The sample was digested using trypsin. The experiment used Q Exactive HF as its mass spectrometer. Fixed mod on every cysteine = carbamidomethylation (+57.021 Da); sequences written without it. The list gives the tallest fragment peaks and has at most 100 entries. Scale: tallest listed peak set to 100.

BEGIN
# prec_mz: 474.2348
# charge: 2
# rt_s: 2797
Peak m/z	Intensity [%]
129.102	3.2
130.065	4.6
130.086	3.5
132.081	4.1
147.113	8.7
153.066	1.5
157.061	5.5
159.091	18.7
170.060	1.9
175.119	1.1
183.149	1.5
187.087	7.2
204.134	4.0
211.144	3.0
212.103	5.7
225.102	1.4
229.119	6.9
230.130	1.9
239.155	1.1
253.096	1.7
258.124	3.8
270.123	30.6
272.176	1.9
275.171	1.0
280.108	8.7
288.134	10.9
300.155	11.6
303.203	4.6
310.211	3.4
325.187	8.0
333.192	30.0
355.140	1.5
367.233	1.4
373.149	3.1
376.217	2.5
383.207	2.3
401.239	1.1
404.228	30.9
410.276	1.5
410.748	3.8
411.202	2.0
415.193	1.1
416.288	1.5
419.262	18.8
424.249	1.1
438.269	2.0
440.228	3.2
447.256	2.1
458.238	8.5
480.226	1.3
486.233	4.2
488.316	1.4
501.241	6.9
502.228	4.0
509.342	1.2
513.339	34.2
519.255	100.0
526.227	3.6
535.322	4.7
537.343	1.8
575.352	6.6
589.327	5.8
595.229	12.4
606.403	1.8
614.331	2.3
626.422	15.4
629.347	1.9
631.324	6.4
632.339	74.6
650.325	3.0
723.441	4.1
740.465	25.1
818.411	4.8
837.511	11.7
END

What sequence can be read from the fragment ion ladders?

The precursor sits at m/z 474.2348 with charge 2+, so the neutral mass is 946.455 Da.

y series read C-terminus first; origin at water plus a proton (19.018):
y1 147.113: +128.095 = K
y2 333.192: +186.079 = W
y3 404.228: +71.036 = A
y4 519.255: +115.027 = D
y5 632.339: +113.084 = L/I
y6 818.411: +186.072 = W
How far from the last y ion to MH+? 129.05 = E

We match the spectrum to EWIDAWK, calculated mass 946.455 Da. The steps do not tell L from I, so the letters chosen there are not shown by the ladders.

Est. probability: 0.99
Peak annotations: 519.255 (y4+) | 632.339 (y5+) | 404.228 (y3+) | 333.192 (y2+) | 159.091 (imm(W)) | 300.155 (int(IDA)) | 288.134 (a2+) | 147.113 (y1+) | 501.241 (y4-H2O+) | 229.119 (int(ID)) | 818.411 (y6+) | 486.233 (int(WIDA)) | 502.228 (y4-NH3+) | 258.124 (int(AW)) | 526.227 (b4-H2O+) | 130.086 (y1-NH3+) | 129.102 (y1-H2O+) | 373.149 (int(DAW)) | 614.331 (y5-H2O+) | 411.202 (b3-H2O+) | 230.130 (int(AW-CO))